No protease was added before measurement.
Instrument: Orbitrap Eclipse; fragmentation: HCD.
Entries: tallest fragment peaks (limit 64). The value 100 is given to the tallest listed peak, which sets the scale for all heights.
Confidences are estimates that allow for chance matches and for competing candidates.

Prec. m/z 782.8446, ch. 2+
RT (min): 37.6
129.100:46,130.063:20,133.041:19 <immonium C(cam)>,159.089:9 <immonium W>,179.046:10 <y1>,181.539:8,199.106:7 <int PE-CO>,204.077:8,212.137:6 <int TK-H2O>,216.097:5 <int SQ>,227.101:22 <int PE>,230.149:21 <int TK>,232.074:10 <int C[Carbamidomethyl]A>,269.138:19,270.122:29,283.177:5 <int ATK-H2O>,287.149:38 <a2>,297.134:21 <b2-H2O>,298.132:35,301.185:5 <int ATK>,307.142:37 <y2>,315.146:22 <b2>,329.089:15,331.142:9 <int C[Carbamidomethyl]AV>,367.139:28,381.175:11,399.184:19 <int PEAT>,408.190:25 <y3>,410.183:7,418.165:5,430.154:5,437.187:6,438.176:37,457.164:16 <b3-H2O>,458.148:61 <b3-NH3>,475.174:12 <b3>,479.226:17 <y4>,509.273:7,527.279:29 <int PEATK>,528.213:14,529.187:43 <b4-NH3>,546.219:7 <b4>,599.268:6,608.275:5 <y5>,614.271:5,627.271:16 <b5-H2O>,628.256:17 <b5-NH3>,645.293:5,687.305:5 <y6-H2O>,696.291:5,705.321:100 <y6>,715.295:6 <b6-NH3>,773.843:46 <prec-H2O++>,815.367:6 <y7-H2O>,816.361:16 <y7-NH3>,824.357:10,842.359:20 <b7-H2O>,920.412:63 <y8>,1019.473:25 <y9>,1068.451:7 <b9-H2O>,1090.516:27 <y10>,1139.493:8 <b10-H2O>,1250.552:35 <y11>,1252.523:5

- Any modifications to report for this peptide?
  The answer is yes: carbamidomethylation on C3 and carbamidomethylation on C13.

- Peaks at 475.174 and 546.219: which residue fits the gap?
  Gap of 71.045 observed, consistent with residue mass 71.037 for alanine (A).

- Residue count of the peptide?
  It contains 13 residues.

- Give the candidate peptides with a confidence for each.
  QWC[Carbamidomethyl]AVSQPEATKC[Carbamidomethyl]
Estimated confidence: 0.99

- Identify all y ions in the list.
  y1, y2, y3, y4, y5, y6, y8, y9, y10 and y11.

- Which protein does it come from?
  Lactotransferrin (LTF, P02788), residues 26 to 38.

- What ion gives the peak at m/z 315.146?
  Peak m/z 315.146 -> b2: the first 2 residues (QW), charge 1+.